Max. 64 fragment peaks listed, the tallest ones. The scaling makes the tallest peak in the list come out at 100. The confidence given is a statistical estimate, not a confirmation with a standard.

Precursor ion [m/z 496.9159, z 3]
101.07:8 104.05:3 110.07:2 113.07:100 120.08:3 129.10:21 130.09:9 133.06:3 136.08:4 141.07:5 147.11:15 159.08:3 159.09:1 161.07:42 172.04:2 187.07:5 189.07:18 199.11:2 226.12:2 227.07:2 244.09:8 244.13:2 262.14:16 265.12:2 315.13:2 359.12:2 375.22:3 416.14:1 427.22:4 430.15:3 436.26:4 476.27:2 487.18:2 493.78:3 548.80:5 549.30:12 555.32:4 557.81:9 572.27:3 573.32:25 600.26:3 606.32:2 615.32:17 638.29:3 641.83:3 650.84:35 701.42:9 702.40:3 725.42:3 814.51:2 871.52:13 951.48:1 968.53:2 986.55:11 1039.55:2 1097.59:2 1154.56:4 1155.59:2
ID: GMADQDGLKPTIDK
Match probability: 99%
Formula: C62H105N17O23S
Calculated mass: 1487.7290 Da
Precursor mass error: -2.1 ppm
Protein match: Inter-alpha-trypsin inhibitor heavy chain H1 (ITIH1, P19827)
Location: 613-626
Stretches of unproven order: G1-M2, G7-L8
Annotated peaks:
mz,ion
101.07,imm Q
104.05,imm M
129.10,y1-H2O+
130.09,y1-NH3+
147.11,y1+
159.08,internal AD-CO
161.07,a2+
187.07,internal AD
189.07,b2+
199.11,internal PT
244.09,internal DQ
244.13,y2-H2O+
262.14,y2+
315.13,internal ADQ
359.12,internal DQD
375.22,y3+
416.14,internal DQDG
427.22,internal PTID
436.26,y8++
476.27,y4+
493.78,y9++
548.80,y10-H2O++
549.30,y10-NH3++
555.32,y5-H2O+
557.81,y10++
573.32,y5+
615.32,y11++
641.83,y12-H2O++
650.84,y12++
701.42,y6+
871.52,y8+
968.53,y9-H2O+
986.55,y9+

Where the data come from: Species of origin: Homo sapiens. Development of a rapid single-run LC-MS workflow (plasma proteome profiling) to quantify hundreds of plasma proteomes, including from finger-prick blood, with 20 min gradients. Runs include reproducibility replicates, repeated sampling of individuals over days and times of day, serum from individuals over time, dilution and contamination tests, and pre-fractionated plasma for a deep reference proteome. The enzyme used for digestion was trypsin. Fragmentation type: HCD.